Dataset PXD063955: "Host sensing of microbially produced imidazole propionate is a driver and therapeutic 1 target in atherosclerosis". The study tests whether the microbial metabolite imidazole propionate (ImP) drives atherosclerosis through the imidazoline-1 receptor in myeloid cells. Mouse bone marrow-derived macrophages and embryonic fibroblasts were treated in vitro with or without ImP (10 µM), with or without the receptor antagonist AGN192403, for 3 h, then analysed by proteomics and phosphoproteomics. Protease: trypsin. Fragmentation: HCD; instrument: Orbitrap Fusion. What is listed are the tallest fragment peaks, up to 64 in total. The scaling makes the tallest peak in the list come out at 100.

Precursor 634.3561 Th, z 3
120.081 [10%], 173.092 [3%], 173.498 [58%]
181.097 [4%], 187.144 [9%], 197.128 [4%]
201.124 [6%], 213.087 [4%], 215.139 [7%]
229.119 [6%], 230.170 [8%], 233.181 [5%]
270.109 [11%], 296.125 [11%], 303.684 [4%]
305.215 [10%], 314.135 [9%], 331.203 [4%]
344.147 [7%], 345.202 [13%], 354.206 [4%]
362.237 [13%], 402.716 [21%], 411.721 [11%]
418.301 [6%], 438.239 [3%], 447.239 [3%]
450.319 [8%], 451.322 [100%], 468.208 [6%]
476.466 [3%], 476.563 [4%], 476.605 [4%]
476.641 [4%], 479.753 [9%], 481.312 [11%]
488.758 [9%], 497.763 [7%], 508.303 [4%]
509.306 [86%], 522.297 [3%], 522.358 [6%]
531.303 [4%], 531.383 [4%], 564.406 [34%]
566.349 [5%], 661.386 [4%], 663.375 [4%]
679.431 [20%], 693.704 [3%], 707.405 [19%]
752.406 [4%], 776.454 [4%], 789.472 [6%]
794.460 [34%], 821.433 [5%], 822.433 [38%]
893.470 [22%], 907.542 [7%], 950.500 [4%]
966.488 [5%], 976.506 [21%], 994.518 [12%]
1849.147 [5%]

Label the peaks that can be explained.
immonium F 120.081
int(AT) 173.092
int(TL-CO) 187.144
int(TL-H2O) 197.128
int(LD-CO) 201.124
int(TL) 215.139
int(LD) 229.119
int(PTD-H2O) 296.125
whole tag 305.215
int(PTD) 314.135
int(LDD) 344.147
b1 362.237
y1 451.322
a2 481.312
b2 509.306
y2 564.406
y3 679.431
b4 707.405
y4-H2O 776.454
y4 794.460
b5 822.433
b6 893.470
y5 907.542
b7-H2O 976.506
b7 994.518

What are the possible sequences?
[TMTpro]-GFPTDATLDDIK[TMTpro]
Reliability: high
Other contenders: n/a

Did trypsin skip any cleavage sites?
No missed sites.

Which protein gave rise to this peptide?
Lupus La protein homolog (Ssb, P32067), residues 117 to 128.

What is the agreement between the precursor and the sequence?
Error in ppm: +1.4 (calculated m/z 634.3552).

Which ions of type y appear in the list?
y1, y2, y3, y4 and y5.